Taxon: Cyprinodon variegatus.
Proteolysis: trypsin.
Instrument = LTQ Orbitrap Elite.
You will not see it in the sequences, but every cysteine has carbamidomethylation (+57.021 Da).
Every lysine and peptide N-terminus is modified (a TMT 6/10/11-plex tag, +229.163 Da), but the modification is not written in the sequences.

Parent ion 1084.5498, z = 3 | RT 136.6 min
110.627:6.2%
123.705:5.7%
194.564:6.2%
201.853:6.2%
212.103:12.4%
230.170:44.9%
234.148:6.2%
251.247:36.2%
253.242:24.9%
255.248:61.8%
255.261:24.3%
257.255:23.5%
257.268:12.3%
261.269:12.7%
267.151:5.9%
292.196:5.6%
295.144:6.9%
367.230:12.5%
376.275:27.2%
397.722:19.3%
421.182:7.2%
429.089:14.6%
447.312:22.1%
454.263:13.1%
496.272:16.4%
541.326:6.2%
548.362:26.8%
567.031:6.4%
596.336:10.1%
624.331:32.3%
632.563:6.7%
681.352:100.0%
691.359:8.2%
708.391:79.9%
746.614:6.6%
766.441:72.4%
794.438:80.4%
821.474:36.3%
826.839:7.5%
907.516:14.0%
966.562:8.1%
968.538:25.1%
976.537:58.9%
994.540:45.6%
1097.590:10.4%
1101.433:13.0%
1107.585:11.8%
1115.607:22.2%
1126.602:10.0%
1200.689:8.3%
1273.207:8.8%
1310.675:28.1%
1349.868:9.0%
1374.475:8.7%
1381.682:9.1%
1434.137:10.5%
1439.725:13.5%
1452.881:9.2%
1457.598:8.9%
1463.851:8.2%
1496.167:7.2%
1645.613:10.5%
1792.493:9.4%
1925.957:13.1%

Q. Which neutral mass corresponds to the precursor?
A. Multiplying (m/z − 1.00728) by 3 gives a neutral mass of 3250.628 Da.

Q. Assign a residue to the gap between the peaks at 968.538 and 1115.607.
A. Here the gap is 147.069, a match for phenylalanine (F) with its residue mass of 147.068.

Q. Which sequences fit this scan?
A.
- HEGAGILSMANAGPNTNGSQFFICTAK (confidence 99%)

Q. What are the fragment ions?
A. 376.275 is y1 | 447.312 is y2 | 548.362 is y3 | 708.391 is y4 | 821.474 is y5 | 968.538 is y6 | 1115.607 is y7 | 367.230 is b1 | 496.272 is b2 | 624.331 is b4 | 681.352 is b5 | 794.438 is b6 | 397.722 is b6²⁺ | 907.516 is b7 | 454.263 is b7²⁺ | 994.540 is b8 | 1310.675 is b11 | 691.359 is b12²⁺ | 1097.590 is y7-H2O | 976.537 is b8-H2O | 1107.585 is b9-H2O | 596.336 is a4 | 766.441 is a6 | 966.562 is a8 | 212.103 is internal PN | 267.151 is internal FF-CO | 295.144 is internal FF | 230.170 is tag ion